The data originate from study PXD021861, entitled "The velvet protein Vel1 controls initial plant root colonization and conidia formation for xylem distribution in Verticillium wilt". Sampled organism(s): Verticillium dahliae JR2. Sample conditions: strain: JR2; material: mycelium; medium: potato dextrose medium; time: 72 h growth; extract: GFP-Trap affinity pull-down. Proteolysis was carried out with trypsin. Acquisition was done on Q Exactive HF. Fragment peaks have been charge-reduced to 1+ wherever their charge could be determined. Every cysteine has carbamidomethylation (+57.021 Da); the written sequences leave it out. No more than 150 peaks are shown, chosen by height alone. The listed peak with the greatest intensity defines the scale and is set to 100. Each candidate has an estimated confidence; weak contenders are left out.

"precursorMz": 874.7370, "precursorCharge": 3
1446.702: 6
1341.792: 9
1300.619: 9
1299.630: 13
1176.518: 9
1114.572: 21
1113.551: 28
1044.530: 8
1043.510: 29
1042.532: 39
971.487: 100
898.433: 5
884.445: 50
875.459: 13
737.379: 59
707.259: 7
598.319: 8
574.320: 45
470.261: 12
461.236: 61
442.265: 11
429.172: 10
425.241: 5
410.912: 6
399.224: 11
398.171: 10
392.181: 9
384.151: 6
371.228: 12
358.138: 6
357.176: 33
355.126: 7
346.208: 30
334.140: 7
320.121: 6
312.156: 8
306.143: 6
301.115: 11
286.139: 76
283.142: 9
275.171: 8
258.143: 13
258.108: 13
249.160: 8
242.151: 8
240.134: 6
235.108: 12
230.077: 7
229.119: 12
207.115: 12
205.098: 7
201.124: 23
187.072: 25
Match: GLDIAGANDAYDFGEAASFYIDAQK
Confidence: near certain, 99%
Modifications: none | Chemical formula: C117H168N28O41 | Monoisotopic mass: 2621.1922 Da | Mass error: -1.1 ppm | Share of listed intensity explained: 83% | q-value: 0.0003 | Observed mass: 2621.189 Da | Order not fixed by the main ion series: G1-D3, G6-A7, N8-A10, Y11-D12, G14-E15, Q24-K25
Assignments: 275.171 is y2, 346.208 is y3, 461.236 is y4, 574.320 is y5, 737.379 is y6, 884.445 is y7, 971.487 is y8, 1042.532 is y9, 1113.551 is y10, 1299.630 is y12, 1446.702 is y13, 286.139 is b3, 399.224 is b4, 470.261 is b5, 598.319 is b7, 898.433 is b10, 1176.518 is b12, 258.143 is a3, 371.228 is a4, 442.265 is a5, 187.072 is internal DA, 201.124 is internal LD-CO, 205.098 is internal FG, 207.115 is internal AY-CO, 229.119 is internal LD, 230.077 is internal ND, 235.108 is internal AY, 242.151 is internal IAG, 258.108 is internal GEA, 301.115 is internal AND, 306.143 is internal ASF, 334.140 is internal FGE, 357.176 is internal DIAG, 358.138 is internal GAND, 392.181 is internal YID, 398.171 is internal SFY